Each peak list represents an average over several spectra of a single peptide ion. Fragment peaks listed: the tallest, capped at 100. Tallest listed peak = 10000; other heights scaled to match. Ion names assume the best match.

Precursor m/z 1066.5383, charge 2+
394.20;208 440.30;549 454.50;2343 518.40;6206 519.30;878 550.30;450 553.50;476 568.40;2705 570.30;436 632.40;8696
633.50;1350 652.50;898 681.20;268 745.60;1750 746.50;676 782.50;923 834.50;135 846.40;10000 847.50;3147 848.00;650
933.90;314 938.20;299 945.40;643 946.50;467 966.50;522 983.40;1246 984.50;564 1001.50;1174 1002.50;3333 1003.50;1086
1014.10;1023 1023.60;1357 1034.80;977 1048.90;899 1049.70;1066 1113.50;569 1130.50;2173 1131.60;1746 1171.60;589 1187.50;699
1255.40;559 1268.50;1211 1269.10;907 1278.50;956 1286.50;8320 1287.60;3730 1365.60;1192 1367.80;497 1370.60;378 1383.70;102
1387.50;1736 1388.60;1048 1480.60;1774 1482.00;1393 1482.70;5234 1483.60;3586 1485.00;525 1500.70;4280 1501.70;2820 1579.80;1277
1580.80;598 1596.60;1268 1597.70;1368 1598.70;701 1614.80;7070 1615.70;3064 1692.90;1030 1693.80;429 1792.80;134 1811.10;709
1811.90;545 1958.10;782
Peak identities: 440.30 (b4+); 518.40 (y4+); 519.30 (y4+ isotope); 553.50 (b5+); 632.40 (y5+); 633.50 (y5+ isotope); 652.50 (b6+); 745.60 (y6+); 746.50 (y6+ isotope); 846.40 (y7+); 847.50 (y7+ isotope); 945.40 (y8+); 946.50 (y8+ isotope); 983.40 (b9-H2O+); 1001.50 (b9+); 1002.50 (y9+); 1003.50 (y9+ isotope); 1130.50 (b10+); 1187.50 (b11+); 1268.50 (b12-H2O+); 1278.50 (y11+); 1286.50 (b12+); 1287.60 (b12+ isotope); 1365.60 (y12+); 1370.60 (b13-NH3+); 1387.50 (b13+); 1388.60 (b13+ isotope); 1480.60 (y13+); 1482.70 (b14-H2O+); 1483.60 (b14-H2O+ isotope); 1500.70 (b14+); 1501.70 (b14+ isotope); 1579.80 (y14+); 1580.80 (y14+ isotope); 1596.60 (b15-H2O+); 1597.70 (b15-NH3+); 1598.70 (b15-NH3+ isotope); 1614.80 (b15+); 1615.70 (b15+ isotope); 1692.90 (y15+); 1792.80 (b17-H2O+); 1811.10 (b17+); 1811.90 (b17+ isotope); 1958.10 (b18+)
Rank 1: DPQVIVDSFEGVTLNPVM(+15.99)R
Confidence in the match: 0.99
Mods: oxidation on M18
Elemental formula: C93H150N24O31S
Share of listed intensity explained: 82%
Cleavages seen: 14 of 18
Source protein: UDP-glucose:glycoprotein glucosyltransferase (gpt1, Q09140)
Organism: Schizosaccharomyces pombe

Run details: Derived from Schizosaccharomyces pombe. Frag. method: CID. Expect fragment mass errors of up to 0.5 m/z.